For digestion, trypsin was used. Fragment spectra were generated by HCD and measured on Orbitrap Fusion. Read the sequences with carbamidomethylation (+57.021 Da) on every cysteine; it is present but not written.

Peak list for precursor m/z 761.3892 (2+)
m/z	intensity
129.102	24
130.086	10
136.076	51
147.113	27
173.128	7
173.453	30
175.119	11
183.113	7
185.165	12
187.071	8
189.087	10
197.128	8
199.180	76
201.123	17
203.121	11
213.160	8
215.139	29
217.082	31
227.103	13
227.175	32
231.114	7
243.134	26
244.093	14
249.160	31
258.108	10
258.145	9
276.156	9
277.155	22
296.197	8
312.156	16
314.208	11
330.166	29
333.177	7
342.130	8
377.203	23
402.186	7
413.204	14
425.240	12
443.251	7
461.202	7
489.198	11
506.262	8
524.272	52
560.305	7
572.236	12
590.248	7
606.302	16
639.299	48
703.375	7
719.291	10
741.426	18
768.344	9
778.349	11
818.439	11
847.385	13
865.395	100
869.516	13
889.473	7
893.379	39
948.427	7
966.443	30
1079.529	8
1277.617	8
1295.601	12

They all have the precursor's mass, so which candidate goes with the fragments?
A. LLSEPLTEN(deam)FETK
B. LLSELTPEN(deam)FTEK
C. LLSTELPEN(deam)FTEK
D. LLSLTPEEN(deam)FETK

Choice B, LLSELTPEN(deam)FTEK. b and y ions with a match: 10 for A, 13 for B, 10 for C and 8 for D.

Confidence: 0.99
Peak assignments: y1-18 at 129.102 | y1-17 at 130.086 | y1 at 147.113 | internal LS-28 at 173.128 | internal LS-18 at 183.113 | internal SE-28 at 189.087 | internal LT-18 at 197.128 | a2 at 199.180 | internal LS at 201.123 | internal LT at 215.139 | internal SE at 217.082 | internal PE at 227.103 | b2 at 227.175 | internal EL at 243.134 | y2-18 at 258.145 | y2 at 276.156 | b3-18 at 296.197 | internal LSE-18 at 312.156 | b3 at 314.208 | internal LSE at 330.166 | internal PEN(deam) at 342.130 | y3 at 377.203 | b4-18 at 425.240 | b4 at 443.251 | internal PEN(deam)F at 489.198 | y4-18 at 506.262 | y4 at 524.272 | internal PEN(deam)FT at 590.248 | y5 at 639.299 | internal PEN(deam)FTE at 719.291 | y6 at 768.344 | y7-18 at 847.385 | y7 at 865.395 | y8-18 at 948.427 | y8 at 966.443 | y9 at 1079.529 | y11 at 1295.601